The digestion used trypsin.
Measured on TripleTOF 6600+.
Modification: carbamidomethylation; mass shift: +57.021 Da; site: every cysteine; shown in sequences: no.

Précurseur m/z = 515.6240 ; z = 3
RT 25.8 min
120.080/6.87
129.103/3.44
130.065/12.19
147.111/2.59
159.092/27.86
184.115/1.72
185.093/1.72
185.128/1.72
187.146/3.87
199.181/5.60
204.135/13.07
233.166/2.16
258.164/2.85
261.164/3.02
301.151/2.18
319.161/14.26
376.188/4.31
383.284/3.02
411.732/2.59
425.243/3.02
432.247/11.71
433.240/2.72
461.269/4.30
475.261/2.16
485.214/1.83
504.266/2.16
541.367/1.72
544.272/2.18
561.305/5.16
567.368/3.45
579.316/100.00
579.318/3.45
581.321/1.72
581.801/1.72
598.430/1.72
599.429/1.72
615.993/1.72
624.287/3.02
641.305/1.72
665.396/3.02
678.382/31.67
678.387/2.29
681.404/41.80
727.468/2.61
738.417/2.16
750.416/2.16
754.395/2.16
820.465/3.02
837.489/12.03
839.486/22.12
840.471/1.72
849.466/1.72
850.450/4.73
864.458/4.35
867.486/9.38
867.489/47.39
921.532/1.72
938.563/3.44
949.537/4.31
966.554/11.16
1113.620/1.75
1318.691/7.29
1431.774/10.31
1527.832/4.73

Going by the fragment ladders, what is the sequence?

With m/z 515.6240 and charge 3+, the precursor has a neutral mass of 1543.850 Da.

Reading from the C-terminal end, the y series starts at water plus a proton (19.018):
y1 147.111: +128.093 = K
y2 204.135: +57.024 = G
y3 319.161: +115.026 = D
y4 432.247: +113.086 = L/I
y5 579.316: +147.069 = F
y6 678.382: +99.066 = V
y7 864.458: +186.076 = W
y? 1318.691: +454.233 = residues left unassigned
y? 1431.774: +113.083 = L/I
Step from the last y ion to MH+: 113.08 = L/I

b series read N-terminus first; origin at a proton (1.007):
b? 567.368: +566.361 = residues left unassigned
b? 681.404: +114.036 = N
b? 867.486: +186.082 = W
b? 966.554: +99.068 = V
b? 1113.620: +147.066 = F

Between the cleavages of b 567.368 and y 1318.691, by the precursor mass: 340.19 = residues left unassigned

Putting the steps together: LL(340.19 Da)NWVFLDGK. This is not a full sequence. L stands for leucine or isoleucine, which have the same mass.

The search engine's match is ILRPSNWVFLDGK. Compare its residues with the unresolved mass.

RPS accounts for the 340.19 gap (calc. 340.186).
Calculated mass 1543.851 Da; observed 1543.850 Da.

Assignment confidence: 99%
Peak identities:
579.32: y5
681.40: b6
678.38: y6
159.09: imm. W
839.49: a7
319.16: y3
204.14: y2
432.25: y4
966.55: b8
1431.77: y12
867.49: b7
1318.69: y11
120.08: imm. F
199.18: a2
561.31: y5-H2O
850.45: b7-NH3
864.46: y7
376.19: int. FLD
949.54: b8-NH3
567.37: b5
129.10: y1-H2O
938.56: a8
425.24: b7-H2O²⁺
147.11: y1
301.15: y3-H2O
475.26: b8-NH3²⁺
485.21: int. PSNW
1113.62: b9
185.09: int. PS
581.80: y10²⁺
849.47: b7-H2O